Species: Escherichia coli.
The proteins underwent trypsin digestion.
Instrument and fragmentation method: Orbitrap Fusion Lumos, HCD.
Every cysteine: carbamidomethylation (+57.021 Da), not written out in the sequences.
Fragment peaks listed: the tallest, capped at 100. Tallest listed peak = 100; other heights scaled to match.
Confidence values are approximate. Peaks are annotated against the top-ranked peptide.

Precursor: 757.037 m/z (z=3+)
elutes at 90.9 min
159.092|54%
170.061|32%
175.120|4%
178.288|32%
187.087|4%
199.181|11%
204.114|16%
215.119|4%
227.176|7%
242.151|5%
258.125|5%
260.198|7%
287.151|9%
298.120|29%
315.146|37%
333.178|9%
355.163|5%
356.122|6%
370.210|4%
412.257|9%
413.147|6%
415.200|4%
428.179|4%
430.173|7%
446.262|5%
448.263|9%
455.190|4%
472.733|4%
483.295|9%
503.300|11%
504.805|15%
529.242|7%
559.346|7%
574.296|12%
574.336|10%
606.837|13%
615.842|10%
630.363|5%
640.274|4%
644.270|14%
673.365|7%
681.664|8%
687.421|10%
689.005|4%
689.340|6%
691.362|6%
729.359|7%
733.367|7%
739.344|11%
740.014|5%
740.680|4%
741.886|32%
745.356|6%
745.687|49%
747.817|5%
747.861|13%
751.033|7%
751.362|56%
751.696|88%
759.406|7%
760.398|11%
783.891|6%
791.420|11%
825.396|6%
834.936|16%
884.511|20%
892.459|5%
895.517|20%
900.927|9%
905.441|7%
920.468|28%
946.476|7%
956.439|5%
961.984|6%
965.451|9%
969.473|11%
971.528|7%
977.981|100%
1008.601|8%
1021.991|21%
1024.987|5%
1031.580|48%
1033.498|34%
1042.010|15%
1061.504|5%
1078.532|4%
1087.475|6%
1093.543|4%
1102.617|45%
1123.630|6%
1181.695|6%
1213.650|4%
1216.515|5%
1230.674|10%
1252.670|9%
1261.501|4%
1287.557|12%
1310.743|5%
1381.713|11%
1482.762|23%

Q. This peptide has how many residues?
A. Number of residues: 20.

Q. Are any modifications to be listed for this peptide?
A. None.

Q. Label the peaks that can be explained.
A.
m/z 159.092: imm W
m/z 242.151: LAG internal
m/z 260.198: y(2)
m/z 287.151: a(2)
m/z 298.120: b(2)-NH3
m/z 315.146: b(2)
m/z 413.147: b(3)-NH3
m/z 430.173: b(3)
m/z 448.263: y(8)++
m/z 503.300: y(4)
m/z 504.805: y(9)++
m/z 574.336: y(5)
m/z 687.421: y(6)
m/z 691.362: y(12)++
m/z 733.367: y(13)-NH3++
m/z 741.886: y(13)++
m/z 747.817: b(13)-NH3++
m/z 751.033: precursor-H2O+++
m/z 751.362: precursor-NH3+++
m/z 751.696: precursor-NH3+++ isotope
m/z 791.420: y(14)++
m/z 834.936: y(15)++
m/z 895.517: y(8)
m/z 920.468: y(17)++
m/z 969.473: y(18)-NH3++
m/z 977.981: y(18)++
m/z 1008.601: y(9)
m/z 1033.498: y(19)-NH3++
m/z 1042.010: y(19)++
m/z 1123.630: y(10)
m/z 1252.670: y(11)
m/z 1261.501: b(11)
m/z 1381.713: y(12)
m/z 1482.762: y(13)

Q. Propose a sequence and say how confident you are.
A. WQDGNSVTEEDIHALAGWLK
How sure: firm